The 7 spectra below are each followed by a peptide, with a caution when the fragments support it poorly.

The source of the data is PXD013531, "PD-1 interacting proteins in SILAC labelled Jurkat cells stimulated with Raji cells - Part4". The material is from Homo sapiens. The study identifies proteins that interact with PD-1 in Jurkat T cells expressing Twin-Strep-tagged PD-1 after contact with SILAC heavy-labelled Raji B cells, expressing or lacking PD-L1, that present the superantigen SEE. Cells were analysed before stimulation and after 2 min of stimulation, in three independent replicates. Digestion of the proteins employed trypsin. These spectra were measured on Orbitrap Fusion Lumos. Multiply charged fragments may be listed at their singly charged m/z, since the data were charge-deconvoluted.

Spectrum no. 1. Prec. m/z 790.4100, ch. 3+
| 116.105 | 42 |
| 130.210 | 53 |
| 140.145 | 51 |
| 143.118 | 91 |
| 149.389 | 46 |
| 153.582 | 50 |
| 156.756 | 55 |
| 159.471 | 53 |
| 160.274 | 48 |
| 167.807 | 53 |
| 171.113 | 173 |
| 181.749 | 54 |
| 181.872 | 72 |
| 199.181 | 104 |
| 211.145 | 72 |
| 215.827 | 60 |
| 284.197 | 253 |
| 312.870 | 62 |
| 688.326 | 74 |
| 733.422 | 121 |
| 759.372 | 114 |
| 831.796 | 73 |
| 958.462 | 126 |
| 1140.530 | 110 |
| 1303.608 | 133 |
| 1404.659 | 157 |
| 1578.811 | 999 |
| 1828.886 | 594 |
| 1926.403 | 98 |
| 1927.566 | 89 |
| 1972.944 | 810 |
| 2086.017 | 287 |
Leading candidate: VALIGSPVDLTYTYDHLGDSPK[Label:13C(6)15N(2)]
Confidence: 0.90
Other possibilities: -
Mods: a heavy SILAC label on K22 | Theoretical neutral mass: 2368.2042 Da | Bonds covered: 8 of 21 | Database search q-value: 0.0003 | Residues the ladder does not order: V1-A2, P7-D9, Y12-K22
Ion assignments:
| 116.105 | 42 | <?>
| 130.210 | 53 | <?>
| 140.145 | 51 | <?>
| 143.118 | 91 | <a2>
| 149.389 | 46 | <?>
| 153.582 | 50 | <?>
| 156.756 | 55 | <?>
| 159.471 | 53 | <?>
| 160.274 | 48 | <?>
| 167.807 | 53 | <?>
| 171.113 | 173 | <b2>
| 181.749 | 54 | <?>
| 181.872 | 72 | <?>
| 199.181 | 104 | <?>
| 211.145 | 72 | <?>
| 215.827 | 60 | <?>
| 284.197 | 253 | <b3>
| 312.870 | 62 | <?>
| 688.326 | 74 | <?>
| 733.422 | 121 | <?>
| 759.372 | 114 | <y13^2>
| 831.796 | 73 | <?>
| 958.462 | 126 | <y17^2>
| 1140.530 | 110 | <?>
| 1303.608 | 133 | <y11>
| 1404.659 | 157 | <y12>
| 1578.811 | 999 | <?>
| 1828.886 | 594 | <y16>
| 1926.403 | 98 | <?>
| 1927.566 | 89 | <?>
| 1972.944 | 810 | <y18>
| 2086.017 | 287 | <y19>

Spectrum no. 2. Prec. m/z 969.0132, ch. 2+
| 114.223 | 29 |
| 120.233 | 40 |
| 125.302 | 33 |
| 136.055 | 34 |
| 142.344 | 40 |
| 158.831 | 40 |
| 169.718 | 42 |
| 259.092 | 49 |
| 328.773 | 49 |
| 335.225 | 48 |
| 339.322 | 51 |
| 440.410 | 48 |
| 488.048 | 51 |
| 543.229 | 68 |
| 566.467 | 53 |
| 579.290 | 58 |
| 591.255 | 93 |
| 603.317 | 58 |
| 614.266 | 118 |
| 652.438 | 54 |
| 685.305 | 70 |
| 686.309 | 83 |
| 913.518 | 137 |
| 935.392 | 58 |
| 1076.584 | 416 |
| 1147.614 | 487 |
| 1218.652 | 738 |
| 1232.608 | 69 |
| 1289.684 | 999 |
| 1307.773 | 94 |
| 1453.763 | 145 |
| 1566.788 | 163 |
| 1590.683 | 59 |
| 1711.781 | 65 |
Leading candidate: VGLTNYAAAYC[Carbamidomethyl]TGLLLAR[Label:13C(6)15N(4)]
Confidence: 0.90
Other possibilities: -
Mods: carbamidomethylation on C11 and a heavy SILAC label on R18 | Theoretical neutral mass: 1936.0116 Da | Bonds covered: 7 of 17 | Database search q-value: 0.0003 | Residues the ladder does not order: V1-T4, N5-Y6, C11-T12, G13-R18
Ion assignments:
| 114.223 | 29 | <?>
| 120.233 | 40 | <?>
| 125.302 | 33 | <?>
| 136.055 | 34 | <?>
| 142.344 | 40 | <?>
| 158.831 | 40 | <?>
| 169.718 | 42 | <?>
| 259.092 | 49 | <?>
| 328.773 | 49 | <?>
| 335.225 | 48 | <?>
| 339.322 | 51 | <?>
| 440.410 | 48 | <?>
| 488.048 | 51 | <?>
| 543.229 | 68 | <?>
| 566.467 | 53 | <?>
| 579.290 | 58 | <?>
| 591.255 | 93 | <?>
| 603.317 | 58 | <?>
| 614.266 | 118 | <?>
| 652.438 | 54 | <y6>
| 685.305 | 70 | <?>
| 686.309 | 83 | <?>
| 913.518 | 137 | <y8>
| 935.392 | 58 | <?>
| 1076.584 | 416 | <y9>
| 1147.614 | 487 | <y10>
| 1218.652 | 738 | <y11>
| 1232.608 | 69 | <?>
| 1289.684 | 999 | <y12>
| 1307.773 | 94 | <?>
| 1453.763 | 145 | <?>
| 1566.788 | 163 | <y14>
| 1590.683 | 59 | <?>
| 1711.781 | 65 | <?>

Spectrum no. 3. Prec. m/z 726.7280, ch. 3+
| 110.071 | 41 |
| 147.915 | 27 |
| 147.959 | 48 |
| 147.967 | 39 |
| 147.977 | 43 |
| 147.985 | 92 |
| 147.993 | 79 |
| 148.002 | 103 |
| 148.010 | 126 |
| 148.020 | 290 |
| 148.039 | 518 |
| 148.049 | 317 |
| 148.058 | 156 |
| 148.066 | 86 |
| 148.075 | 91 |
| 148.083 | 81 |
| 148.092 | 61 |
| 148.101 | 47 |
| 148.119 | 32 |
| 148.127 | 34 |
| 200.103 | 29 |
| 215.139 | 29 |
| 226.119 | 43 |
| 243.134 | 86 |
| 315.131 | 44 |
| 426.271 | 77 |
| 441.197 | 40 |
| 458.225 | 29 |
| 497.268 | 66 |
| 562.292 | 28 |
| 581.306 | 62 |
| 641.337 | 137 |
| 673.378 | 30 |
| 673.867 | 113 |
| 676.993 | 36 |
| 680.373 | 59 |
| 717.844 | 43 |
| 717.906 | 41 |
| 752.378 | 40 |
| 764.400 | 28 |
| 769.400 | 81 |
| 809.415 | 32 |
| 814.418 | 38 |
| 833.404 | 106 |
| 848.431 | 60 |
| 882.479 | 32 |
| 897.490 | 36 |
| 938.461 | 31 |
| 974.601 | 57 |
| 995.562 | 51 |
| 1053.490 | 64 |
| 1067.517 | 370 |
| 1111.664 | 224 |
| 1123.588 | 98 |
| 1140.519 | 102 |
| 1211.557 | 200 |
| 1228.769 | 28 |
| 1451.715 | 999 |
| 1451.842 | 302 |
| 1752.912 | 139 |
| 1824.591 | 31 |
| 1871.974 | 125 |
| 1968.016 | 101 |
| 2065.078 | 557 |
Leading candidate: LSALR[Label:13C(6)15N(4)]PIVNHPHYEDAGLR[Label:13C(6)15N(4)]
Confidence: 0.45
Other possibilities: -
Ion assignments:
| 110.071 | 41 | <immonium H>
| 147.915 | 27 | <?>
| 147.959 | 48 | <?>
| 147.967 | 39 | <?>
| 147.977 | 43 | <?>
| 147.985 | 92 | <?>
| 147.993 | 79 | <?>
| 148.002 | 103 | <?>
| 148.010 | 126 | <?>
| 148.020 | 290 | <?>
| 148.039 | 518 | <?>
| 148.049 | 317 | <?>
| 148.058 | 156 | <?>
| 148.066 | 86 | <?>
| 148.075 | 91 | <?>
| 148.083 | 81 | <?>
| 148.092 | 61 | <?>
| 148.101 | 47 | <?>
| 148.119 | 32 | <?>
| 148.127 | 34 | <?>
| 200.103 | 29 | <?>
| 215.139 | 29 | <?>
| 226.119 | 43 | <?>
| 243.134 | 86 | <?>
| 315.131 | 44 | <?>
| 426.271 | 77 | <y4>
| 441.197 | 40 | <?>
| 458.225 | 29 | <?>
| 497.268 | 66 | <?>
| 562.292 | 28 | <?>
| 581.306 | 62 | <?>
| 641.337 | 137 | <?>
| 673.378 | 30 | <?>
| 673.867 | 113 | <?>
| 676.993 | 36 | <?>
| 680.373 | 59 | <?>
| 717.844 | 43 | <?>
| 717.906 | 41 | <?>
| 752.378 | 40 | <?>
| 764.400 | 28 | <?>
| 769.400 | 81 | <?>
| 809.415 | 32 | <?>
| 814.418 | 38 | <y14^2>
| 833.404 | 106 | <y7>
| 848.431 | 60 | <?>
| 882.479 | 32 | <?>
| 897.490 | 36 | <?>
| 938.461 | 31 | <?>
| 974.601 | 57 | <b9>
| 995.562 | 51 | <?>
| 1053.490 | 64 | <?>
| 1067.517 | 370 | <y9>
| 1111.664 | 224 | <b10>
| 1123.588 | 98 | <?>
| 1140.519 | 102 | <?>
| 1211.557 | 200 | <?>
| 1228.769 | 28 | <?>
| 1451.715 | 999 | <?>
| 1451.842 | 302 | <?>
| 1752.912 | 139 | <b15>
| 1824.591 | 31 | <?>
| 1871.974 | 125 | <?>
| 1968.016 | 101 | <?>
| 2065.078 | 557 | <y18>

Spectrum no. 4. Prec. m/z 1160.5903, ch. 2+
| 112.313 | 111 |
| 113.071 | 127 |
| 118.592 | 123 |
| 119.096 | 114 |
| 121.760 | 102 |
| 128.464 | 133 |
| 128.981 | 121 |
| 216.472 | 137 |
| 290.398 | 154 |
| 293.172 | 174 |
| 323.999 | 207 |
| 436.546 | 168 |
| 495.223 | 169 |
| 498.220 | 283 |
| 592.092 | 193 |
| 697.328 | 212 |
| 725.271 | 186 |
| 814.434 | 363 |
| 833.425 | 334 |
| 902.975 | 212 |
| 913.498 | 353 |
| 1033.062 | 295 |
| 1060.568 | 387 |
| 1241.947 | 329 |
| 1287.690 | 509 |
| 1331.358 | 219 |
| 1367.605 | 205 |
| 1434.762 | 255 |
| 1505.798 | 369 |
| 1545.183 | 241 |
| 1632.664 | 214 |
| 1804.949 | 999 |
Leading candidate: VEGTEPTTAFNLFVGNLNFNK[Label:13C(6)15N(2)]
Confidence: 0.90
Other possibilities: -
Mods: a heavy SILAC label on K21 | Theoretical neutral mass: 2319.1627 Da | Bonds covered: 7 of 20 | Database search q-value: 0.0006 | Residues the ladder does not order: V1-E5, P6-T8, N11-L12, G15-K21
Ion assignments:
| 112.313 | 111 | <?>
| 113.071 | 127 | <?>
| 118.592 | 123 | <?>
| 119.096 | 114 | <?>
| 121.760 | 102 | <?>
| 128.464 | 133 | <?>
| 128.981 | 121 | <?>
| 216.472 | 137 | <?>
| 290.398 | 154 | <?>
| 293.172 | 174 | <?>
| 323.999 | 207 | <?>
| 436.546 | 168 | <?>
| 495.223 | 169 | <?>
| 498.220 | 283 | <b5-18>
| 592.092 | 193 | <?>
| 697.328 | 212 | <?>
| 725.271 | 186 | <?>
| 814.434 | 363 | <y7>
| 833.425 | 334 | <?>
| 902.975 | 212 | <y16^2>
| 913.498 | 353 | <y8>
| 1033.062 | 295 | <?>
| 1060.568 | 387 | <y9>
| 1241.947 | 329 | <?>
| 1287.690 | 509 | <y11>
| 1331.358 | 219 | <?>
| 1367.605 | 205 | <?>
| 1434.762 | 255 | <y12>
| 1505.798 | 369 | <y13>
| 1545.183 | 241 | <?>
| 1632.664 | 214 | <?>
| 1804.949 | 999 | <y16>

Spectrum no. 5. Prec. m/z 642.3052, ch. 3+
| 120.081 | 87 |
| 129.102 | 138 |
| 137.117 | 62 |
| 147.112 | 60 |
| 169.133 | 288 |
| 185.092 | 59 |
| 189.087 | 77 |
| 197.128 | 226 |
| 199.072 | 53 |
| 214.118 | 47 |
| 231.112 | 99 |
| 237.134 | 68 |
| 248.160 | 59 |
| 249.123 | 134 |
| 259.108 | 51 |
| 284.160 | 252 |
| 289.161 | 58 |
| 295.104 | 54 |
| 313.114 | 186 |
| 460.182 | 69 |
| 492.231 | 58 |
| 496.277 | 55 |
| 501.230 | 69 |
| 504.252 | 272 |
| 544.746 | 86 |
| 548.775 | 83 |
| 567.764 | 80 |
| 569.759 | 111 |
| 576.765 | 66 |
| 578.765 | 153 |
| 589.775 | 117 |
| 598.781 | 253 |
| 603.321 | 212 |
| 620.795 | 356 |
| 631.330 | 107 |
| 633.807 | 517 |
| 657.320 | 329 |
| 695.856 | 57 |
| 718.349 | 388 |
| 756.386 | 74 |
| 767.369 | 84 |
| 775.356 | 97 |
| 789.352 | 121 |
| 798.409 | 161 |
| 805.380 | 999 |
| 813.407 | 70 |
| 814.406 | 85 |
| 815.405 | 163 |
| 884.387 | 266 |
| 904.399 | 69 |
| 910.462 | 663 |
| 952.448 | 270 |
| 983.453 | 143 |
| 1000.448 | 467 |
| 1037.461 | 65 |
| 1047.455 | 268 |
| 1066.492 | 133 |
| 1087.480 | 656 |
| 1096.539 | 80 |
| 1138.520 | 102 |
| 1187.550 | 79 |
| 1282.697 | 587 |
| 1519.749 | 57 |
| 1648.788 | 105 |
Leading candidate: EFEEESK[Label:13C(6)15N(2)]QPGVSEQQR[Label:13C(6)15N(4)]
Confidence: 0.99
Other possibilities: -
Mods: a heavy SILAC label on K7 and a heavy SILAC label on R16 | Theoretical neutral mass: 1923.8929 Da | Bonds covered: 8 of 15 | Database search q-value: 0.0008 | Residues the ladder does not order: E1-F2, S6-Q8, S12-R16
Ion assignments:
| 120.081 | 87 | <immonium F>
| 129.102 | 138 | <?>
| 137.117 | 62 | <?>
| 147.112 | 60 | <?>
| 169.133 | 288 | <?>
| 185.092 | 59 | <?>
| 189.087 | 77 | <?>
| 197.128 | 226 | <?>
| 199.072 | 53 | <?>
| 214.118 | 47 | <?>
| 231.112 | 99 | <?>
| 237.134 | 68 | <?>
| 248.160 | 59 | <?>
| 249.123 | 134 | <a2>
| 259.108 | 51 | <b2-18>
| 284.160 | 252 | <?>
| 289.161 | 58 | <?>
| 295.104 | 54 | <?>
| 313.114 | 186 | <?>
| 460.182 | 69 | <?>
| 492.231 | 58 | <?>
| 496.277 | 55 | <?>
| 501.230 | 69 | <?>
| 504.252 | 272 | <?>
| 544.746 | 86 | <?>
| 548.775 | 83 | <?>
| 567.764 | 80 | <?>
| 569.759 | 111 | <?>
| 576.765 | 66 | <?>
| 578.765 | 153 | <?>
| 589.775 | 117 | <?>
| 598.781 | 253 | <?>
| 603.321 | 212 | <?>
| 620.795 | 356 | <?>
| 631.330 | 107 | <y11^2>
| 633.807 | 517 | <?>
| 657.320 | 329 | <y5>
| 695.856 | 57 | <y12^2>
| 718.349 | 388 | <?>
| 756.386 | 74 | <y6>
| 767.369 | 84 | <?>
| 775.356 | 97 | <?>
| 789.352 | 121 | <?>
| 798.409 | 161 | <?>
| 805.380 | 999 | <?>
| 813.407 | 70 | <y7>
| 814.406 | 85 | <?>
| 815.405 | 163 | <?>
| 884.387 | 266 | <?>
| 904.399 | 69 | <?>
| 910.462 | 663 | <y8>
| 952.448 | 270 | <?>
| 983.453 | 143 | <?>
| 1000.448 | 467 | <?>
| 1037.461 | 65 | <?>
| 1047.455 | 268 | <?>
| 1066.492 | 133 | <?>
| 1087.480 | 656 | <?>
| 1096.539 | 80 | <?>
| 1138.520 | 102 | <?>
| 1187.550 | 79 | <?>
| 1282.697 | 587 | <?>
| 1519.749 | 57 | <y13>
| 1648.788 | 105 | <y14>

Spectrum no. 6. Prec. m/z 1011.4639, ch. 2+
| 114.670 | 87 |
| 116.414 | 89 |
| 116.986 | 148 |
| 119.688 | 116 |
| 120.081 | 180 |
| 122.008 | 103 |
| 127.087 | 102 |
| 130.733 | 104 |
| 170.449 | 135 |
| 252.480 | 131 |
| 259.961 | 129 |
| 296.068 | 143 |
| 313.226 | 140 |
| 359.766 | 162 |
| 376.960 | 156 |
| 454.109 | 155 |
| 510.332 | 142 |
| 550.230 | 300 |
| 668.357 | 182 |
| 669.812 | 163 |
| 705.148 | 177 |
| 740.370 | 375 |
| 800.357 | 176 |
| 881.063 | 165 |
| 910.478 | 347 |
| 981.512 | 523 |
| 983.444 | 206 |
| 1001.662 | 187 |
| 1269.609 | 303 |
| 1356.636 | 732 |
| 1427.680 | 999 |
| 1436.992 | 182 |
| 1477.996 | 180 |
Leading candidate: FGENFASC[Carbamidomethyl]QAGISSFYTK[Label:13C(6)15N(2)]
Confidence: 0.90
Other possibilities: -
Mods: carbamidomethylation on C8 and a heavy SILAC label on K18 | Theoretical neutral mass: 2020.9080 Da | Bonds covered: 6 of 17 | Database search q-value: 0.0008 | Residues the ladder does not order: F1-F5, C8-Q9, G11-I12, S13-K18
Ion assignments:
| 114.670 | 87 | <?>
| 116.414 | 89 | <?>
| 116.986 | 148 | <?>
| 119.688 | 116 | <?>
| 120.081 | 180 | <immonium F>
| 122.008 | 103 | <?>
| 127.087 | 102 | <?>
| 130.733 | 104 | <?>
| 170.449 | 135 | <?>
| 252.480 | 131 | <?>
| 259.961 | 129 | <?>
| 296.068 | 143 | <?>
| 313.226 | 140 | <?>
| 359.766 | 162 | <?>
| 376.960 | 156 | <?>
| 454.109 | 155 | <?>
| 510.332 | 142 | <?>
| 550.230 | 300 | <?>
| 668.357 | 182 | <?>
| 669.812 | 163 | <y12-18^2>
| 705.148 | 177 | <?>
| 740.370 | 375 | <y6>
| 800.357 | 176 | <?>
| 881.063 | 165 | <?>
| 910.478 | 347 | <y8>
| 981.512 | 523 | <y9>
| 983.444 | 206 | <?>
| 1001.662 | 187 | <?>
| 1269.609 | 303 | <y11>
| 1356.636 | 732 | <y12>
| 1427.680 | 999 | <y13>
| 1436.992 | 182 | <?>
| 1477.996 | 180 | <?>

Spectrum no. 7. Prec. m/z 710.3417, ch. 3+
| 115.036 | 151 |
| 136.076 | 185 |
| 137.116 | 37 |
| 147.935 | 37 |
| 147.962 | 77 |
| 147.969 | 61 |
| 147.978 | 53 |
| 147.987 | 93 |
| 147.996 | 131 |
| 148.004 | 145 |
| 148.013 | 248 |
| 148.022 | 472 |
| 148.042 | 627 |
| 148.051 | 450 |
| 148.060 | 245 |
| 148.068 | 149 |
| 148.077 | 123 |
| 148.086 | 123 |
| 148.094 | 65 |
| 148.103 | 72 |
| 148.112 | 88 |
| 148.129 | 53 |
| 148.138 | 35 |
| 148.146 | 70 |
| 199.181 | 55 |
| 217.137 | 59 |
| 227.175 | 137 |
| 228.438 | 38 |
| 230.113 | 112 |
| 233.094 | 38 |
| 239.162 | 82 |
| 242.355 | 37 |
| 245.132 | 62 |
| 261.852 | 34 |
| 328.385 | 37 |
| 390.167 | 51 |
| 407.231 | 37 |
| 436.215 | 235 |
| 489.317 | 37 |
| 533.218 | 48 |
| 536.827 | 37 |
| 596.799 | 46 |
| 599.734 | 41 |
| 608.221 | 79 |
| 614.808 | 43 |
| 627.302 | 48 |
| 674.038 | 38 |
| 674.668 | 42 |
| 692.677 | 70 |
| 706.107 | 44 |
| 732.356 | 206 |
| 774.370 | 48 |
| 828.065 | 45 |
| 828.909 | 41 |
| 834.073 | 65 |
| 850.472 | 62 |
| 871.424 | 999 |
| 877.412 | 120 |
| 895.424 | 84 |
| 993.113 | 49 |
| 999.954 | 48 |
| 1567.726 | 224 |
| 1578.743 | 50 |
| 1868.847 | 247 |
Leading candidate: TQLPYEYYSLPFC[Carbamidomethyl]QPSK[Label:13C(6)15N(2)]
Confidence: 0.85
Other possibilities: -
Mods: carbamidomethylation on C13 and a heavy SILAC label on K17 | Theoretical neutral mass: 2128.0067 Da | Bonds covered: 6 of 16 | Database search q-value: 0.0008 | Residues the ladder does not order: T1-Q2, L3-E6, Y8-L10, C13-K17
Ion assignments:
| 115.036 | 151 | <?>
| 136.076 | 185 | <immonium Y>
| 137.116 | 37 | <y1-18>
| 147.935 | 37 | <?>
| 147.962 | 77 | <?>
| 147.969 | 61 | <?>
| 147.978 | 53 | <?>
| 147.987 | 93 | <?>
| 147.996 | 131 | <?>
| 148.004 | 145 | <?>
| 148.013 | 248 | <?>
| 148.022 | 472 | <?>
| 148.042 | 627 | <?>
| 148.051 | 450 | <?>
| 148.060 | 245 | <?>
| 148.068 | 149 | <?>
| 148.077 | 123 | <?>
| 148.086 | 123 | <?>
| 148.094 | 65 | <?>
| 148.103 | 72 | <?>
| 148.112 | 88 | <?>
| 148.129 | 53 | <?>
| 148.138 | 35 | <?>
| 148.146 | 70 | <?>
| 199.181 | 55 | <?>
| 217.137 | 59 | <?>
| 227.175 | 137 | <?>
| 228.438 | 38 | <?>
| 230.113 | 112 | <b2>
| 233.094 | 38 | <?>
| 239.162 | 82 | <?>
| 242.355 | 37 | <?>
| 245.132 | 62 | <?>
| 261.852 | 34 | <?>
| 328.385 | 37 | <?>
| 390.167 | 51 | <internal PYE>
| 407.231 | 37 | <?>
| 436.215 | 235 | <y7^2>
| 489.317 | 37 | <?>
| 533.218 | 48 | <internal PFC[Carbamidomethyl]Q>
| 536.827 | 37 | <?>
| 596.799 | 46 | <?>
| 599.734 | 41 | <?>
| 608.221 | 79 | <?>
| 614.808 | 43 | <?>
| 627.302 | 48 | <y5>
| 674.038 | 38 | <?>
| 674.668 | 42 | <?>
| 692.677 | 70 | <?>
| 706.107 | 44 | <?>
| 732.356 | 206 | <b6>
| 774.370 | 48 | <y6>
| 828.065 | 45 | <?>
| 828.909 | 41 | <?>
| 834.073 | 65 | <?>
| 850.472 | 62 | <?>
| 871.424 | 999 | <y7>
| 877.412 | 120 | <b7-18>
| 895.424 | 84 | <b7>
| 993.113 | 49 | <?>
| 999.954 | 48 | <?>
| 1567.726 | 224 | <?>
| 1578.743 | 50 | <?>
| 1868.847 | 247 | <?>